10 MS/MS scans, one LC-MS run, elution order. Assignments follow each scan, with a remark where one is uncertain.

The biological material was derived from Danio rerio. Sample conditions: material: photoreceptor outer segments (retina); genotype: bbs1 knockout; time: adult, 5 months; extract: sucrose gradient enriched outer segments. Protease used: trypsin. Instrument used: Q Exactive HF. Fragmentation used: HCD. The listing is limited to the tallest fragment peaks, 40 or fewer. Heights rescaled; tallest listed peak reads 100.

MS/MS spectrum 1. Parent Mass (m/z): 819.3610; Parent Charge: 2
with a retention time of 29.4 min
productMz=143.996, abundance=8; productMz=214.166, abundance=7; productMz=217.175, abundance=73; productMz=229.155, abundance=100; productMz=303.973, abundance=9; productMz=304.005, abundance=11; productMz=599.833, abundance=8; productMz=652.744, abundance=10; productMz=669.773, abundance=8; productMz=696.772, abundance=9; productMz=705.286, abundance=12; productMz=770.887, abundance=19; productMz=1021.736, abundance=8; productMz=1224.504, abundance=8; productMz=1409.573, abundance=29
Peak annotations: 229.155: y2+ +PL; 1224.504: b12+; 669.773: b13++ +N; 1409.573: b14+ +A; 705.286: b14++; 696.772: b14-NH3++
Assignment: ANGENDHSPTSNNAPL (uncertain, 60%)

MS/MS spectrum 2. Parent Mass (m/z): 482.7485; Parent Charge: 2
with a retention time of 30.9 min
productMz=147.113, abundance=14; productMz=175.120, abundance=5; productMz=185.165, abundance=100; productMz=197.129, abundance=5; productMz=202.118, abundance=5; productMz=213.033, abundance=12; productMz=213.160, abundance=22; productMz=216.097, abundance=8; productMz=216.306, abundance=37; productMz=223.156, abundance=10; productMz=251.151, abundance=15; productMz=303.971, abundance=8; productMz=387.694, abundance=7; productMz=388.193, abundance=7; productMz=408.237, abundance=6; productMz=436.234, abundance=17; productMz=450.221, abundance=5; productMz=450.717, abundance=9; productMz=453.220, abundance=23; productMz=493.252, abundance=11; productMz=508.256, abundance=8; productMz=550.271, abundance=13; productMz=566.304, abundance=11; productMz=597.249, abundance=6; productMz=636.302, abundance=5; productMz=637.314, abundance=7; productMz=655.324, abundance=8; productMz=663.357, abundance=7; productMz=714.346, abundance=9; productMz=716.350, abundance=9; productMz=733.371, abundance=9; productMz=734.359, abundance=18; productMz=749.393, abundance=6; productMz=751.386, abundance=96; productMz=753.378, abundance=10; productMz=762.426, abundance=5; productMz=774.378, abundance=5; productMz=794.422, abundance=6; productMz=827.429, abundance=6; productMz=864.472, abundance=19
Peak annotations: 147.113: y1+ +K; 714.346: y5+; 827.429: y6+ +L; 251.151: b2+ +HL; 508.256: b4+ +EQ; 655.324: b5+ +F; 637.314: b5-H2O+; 223.156: a2+
Assignment: HLEQFYK (probable, 90%)
Explained intensity: 13%
Bond coverage: 5 of 6
Taxon: Danio rerio

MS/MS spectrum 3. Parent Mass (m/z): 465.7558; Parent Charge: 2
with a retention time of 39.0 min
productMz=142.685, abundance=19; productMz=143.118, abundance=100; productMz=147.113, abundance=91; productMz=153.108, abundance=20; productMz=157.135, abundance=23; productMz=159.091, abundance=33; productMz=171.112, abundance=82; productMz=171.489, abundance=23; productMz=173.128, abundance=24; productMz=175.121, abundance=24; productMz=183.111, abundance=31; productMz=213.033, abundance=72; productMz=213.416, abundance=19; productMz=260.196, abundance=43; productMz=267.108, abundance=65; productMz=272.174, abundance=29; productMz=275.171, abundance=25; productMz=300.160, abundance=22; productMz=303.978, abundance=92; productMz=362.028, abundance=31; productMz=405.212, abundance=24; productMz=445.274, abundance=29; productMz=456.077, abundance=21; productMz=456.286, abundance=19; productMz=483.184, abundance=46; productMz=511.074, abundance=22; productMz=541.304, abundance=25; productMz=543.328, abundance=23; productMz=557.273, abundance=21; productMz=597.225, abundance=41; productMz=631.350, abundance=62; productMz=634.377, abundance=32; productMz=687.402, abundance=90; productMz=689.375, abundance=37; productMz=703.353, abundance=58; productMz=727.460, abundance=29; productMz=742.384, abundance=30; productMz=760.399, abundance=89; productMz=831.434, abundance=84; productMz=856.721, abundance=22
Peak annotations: 147.113: y1+ +K; 275.171: y2+ +Q; 445.274: y4+ +GI; 631.350: y5+ +W; 760.399: y6+ +E; 831.434: y7+ +A; 171.112: b2+ +VA; 742.384: y6-H2O+; 143.118: a2+; 159.091: immonium W
Assignment: VAEWGIQK (secure, 99%)
Explained intensity: 37%
Bond coverage: 6 of 7

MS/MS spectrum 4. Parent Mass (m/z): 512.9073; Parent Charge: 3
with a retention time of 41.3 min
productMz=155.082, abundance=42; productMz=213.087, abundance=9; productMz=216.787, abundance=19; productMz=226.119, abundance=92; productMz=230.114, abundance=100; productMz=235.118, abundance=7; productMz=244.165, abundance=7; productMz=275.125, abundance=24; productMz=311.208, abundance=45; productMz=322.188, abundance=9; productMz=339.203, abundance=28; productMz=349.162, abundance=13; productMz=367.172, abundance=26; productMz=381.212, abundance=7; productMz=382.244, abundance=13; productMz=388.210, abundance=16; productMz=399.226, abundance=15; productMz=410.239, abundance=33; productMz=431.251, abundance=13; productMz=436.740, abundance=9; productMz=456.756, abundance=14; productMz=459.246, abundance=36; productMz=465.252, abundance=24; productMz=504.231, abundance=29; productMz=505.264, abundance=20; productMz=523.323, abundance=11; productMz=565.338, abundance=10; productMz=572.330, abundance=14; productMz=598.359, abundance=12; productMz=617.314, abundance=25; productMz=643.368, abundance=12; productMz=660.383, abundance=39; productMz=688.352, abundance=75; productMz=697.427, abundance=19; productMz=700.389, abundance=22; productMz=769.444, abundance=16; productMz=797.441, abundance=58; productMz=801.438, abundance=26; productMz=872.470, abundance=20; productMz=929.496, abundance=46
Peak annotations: 381.212: y3+ +FSK; 565.338: y5+ +AI; 213.087: b2-CH4SO+
Assignment: M[+15.9949]ETHGGEDVAIFSK (uncertain, 60%)

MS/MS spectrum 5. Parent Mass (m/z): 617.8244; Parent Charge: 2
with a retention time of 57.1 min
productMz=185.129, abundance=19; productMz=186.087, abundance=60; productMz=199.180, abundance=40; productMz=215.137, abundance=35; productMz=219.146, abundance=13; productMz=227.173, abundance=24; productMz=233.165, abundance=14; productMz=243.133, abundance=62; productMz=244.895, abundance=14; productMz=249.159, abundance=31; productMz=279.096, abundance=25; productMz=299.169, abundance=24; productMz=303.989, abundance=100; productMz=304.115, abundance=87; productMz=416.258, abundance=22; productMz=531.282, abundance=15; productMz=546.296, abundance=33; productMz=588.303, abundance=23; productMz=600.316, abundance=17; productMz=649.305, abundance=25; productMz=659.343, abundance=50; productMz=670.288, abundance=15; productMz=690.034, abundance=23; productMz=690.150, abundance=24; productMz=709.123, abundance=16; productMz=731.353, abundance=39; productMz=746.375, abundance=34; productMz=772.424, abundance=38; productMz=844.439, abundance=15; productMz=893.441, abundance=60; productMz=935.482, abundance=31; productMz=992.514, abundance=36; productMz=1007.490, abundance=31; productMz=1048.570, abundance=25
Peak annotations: 546.296: y6+; 893.441: y9+ +FEA; 992.514: y10+ +V; 243.133: b2+ +IE; 746.375: b7+; 600.316: y7-NH3+; 215.137: a2+
Assignment: IEVFEAGTVGGR (probable, 90%)
Explained intensity: 25%
Bond coverage: 4 of 11
Taxon: Danio rerio

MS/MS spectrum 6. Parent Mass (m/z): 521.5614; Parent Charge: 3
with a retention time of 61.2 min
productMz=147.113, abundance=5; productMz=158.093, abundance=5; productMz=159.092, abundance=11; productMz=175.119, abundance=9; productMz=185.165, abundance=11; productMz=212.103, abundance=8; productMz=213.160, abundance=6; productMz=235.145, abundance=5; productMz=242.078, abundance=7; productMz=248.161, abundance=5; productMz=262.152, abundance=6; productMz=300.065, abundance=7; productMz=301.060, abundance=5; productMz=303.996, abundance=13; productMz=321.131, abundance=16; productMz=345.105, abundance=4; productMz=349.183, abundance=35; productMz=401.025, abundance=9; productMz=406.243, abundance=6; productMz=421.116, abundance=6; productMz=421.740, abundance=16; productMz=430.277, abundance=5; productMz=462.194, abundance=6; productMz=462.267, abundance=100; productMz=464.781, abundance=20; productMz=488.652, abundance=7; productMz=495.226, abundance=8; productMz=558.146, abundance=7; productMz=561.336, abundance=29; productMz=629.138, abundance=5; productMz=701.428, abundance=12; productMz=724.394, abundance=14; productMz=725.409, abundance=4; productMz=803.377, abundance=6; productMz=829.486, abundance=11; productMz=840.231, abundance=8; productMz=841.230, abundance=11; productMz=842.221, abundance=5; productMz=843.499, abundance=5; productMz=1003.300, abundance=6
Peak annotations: 147.113: y1+ +K; 803.377: y6+; 495.226: y7++ +W; 159.092: immonium W
Assignment: NC[+57.0215]DALWEDFHQK (probable, 90%)
Explained intensity: 7%
Bond coverage: 3 of 11
Taxon: Danio rerio

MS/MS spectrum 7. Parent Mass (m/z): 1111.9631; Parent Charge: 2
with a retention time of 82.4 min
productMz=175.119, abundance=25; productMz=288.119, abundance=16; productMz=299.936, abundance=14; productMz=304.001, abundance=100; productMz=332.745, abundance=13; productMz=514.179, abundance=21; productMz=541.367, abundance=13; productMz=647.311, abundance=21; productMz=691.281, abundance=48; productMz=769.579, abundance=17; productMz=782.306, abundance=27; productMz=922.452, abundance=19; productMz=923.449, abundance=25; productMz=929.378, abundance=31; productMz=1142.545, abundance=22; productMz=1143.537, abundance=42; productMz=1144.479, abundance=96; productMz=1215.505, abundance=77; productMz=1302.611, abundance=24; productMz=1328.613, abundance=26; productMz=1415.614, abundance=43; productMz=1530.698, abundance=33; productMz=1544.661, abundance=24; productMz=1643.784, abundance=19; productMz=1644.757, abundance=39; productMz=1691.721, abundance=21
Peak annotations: 175.119: y1+ +R; 782.306: y7+; 929.378: y8+ +F; 1144.479: y10+ +SQ; 1215.505: y11+ +A; 1415.614: y13+ +SL; 1544.661: y14+ +E; 1691.721: y15+ +F; 514.179: b5-H2O+
Assignment: SGEEEFESLASQFSDC[+57.0215]SSAR (probable, 90%)
Explained intensity: 43%
Bond coverage: 8 of 19
Taxon: Danio rerio

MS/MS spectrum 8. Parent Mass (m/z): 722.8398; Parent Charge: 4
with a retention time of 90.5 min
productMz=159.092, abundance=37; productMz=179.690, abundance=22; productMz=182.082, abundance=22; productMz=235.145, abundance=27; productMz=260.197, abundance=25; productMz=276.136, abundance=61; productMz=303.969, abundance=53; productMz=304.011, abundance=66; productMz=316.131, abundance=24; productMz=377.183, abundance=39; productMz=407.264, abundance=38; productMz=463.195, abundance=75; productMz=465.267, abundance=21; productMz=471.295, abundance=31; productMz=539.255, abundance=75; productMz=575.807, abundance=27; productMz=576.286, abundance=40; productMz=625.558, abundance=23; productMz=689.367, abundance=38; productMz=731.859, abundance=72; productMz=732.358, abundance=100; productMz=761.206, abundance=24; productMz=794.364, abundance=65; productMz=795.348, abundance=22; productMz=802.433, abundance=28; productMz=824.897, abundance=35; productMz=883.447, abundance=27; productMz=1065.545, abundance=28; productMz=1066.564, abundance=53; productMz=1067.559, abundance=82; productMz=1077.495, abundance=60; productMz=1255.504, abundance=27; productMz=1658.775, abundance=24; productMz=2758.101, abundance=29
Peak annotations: 794.364: y7+; 1077.495: y9+ +PW; 539.255: y9++; 576.286: b10++; 731.859: b13++ +PVD; 824.897: b14++ +W; 159.092: immonium W; 732.358: b13++ iso1
Assignment: SSYLLQHAHNPVDWYPWGQEAFDK (uncertain, 60%)

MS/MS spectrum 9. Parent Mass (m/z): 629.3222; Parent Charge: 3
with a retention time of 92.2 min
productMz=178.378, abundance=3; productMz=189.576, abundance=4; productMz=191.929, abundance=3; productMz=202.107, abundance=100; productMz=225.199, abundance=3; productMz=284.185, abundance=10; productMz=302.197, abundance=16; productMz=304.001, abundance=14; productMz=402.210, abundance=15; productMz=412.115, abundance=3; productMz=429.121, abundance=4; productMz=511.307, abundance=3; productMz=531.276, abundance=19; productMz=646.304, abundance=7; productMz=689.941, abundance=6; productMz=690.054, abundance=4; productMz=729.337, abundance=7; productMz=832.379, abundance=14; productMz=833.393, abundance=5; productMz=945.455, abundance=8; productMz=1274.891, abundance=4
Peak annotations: 531.276: y5+; 646.304: y6+ +D; 832.379: y7+ +W; 945.455: y8+ +L; 729.337: b8+
Assignment: IAVGSDADLVLWDPDATK (probable, 90%)
Explained intensity: 22%
Bond coverage: 5 of 17
Taxon: Danio rerio

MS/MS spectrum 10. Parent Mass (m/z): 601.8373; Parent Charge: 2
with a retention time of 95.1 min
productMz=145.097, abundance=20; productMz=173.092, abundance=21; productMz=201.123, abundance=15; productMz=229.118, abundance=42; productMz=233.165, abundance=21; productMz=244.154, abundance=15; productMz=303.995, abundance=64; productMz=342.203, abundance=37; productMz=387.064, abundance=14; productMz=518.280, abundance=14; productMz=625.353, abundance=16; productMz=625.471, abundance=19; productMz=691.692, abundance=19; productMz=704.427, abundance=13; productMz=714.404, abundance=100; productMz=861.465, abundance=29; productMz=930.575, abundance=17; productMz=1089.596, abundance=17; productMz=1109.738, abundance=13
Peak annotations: 518.280: y4+; 714.404: y6+ +PV; 861.465: y7+ +F; 1089.596: y9+ +DL; 229.118: b2+ +LD; 342.203: b3+ +L; 201.123: a2+
Assignment: LDLFPVELEK (secure, 99%)
Explained intensity: 50%
Bond coverage: 5 of 9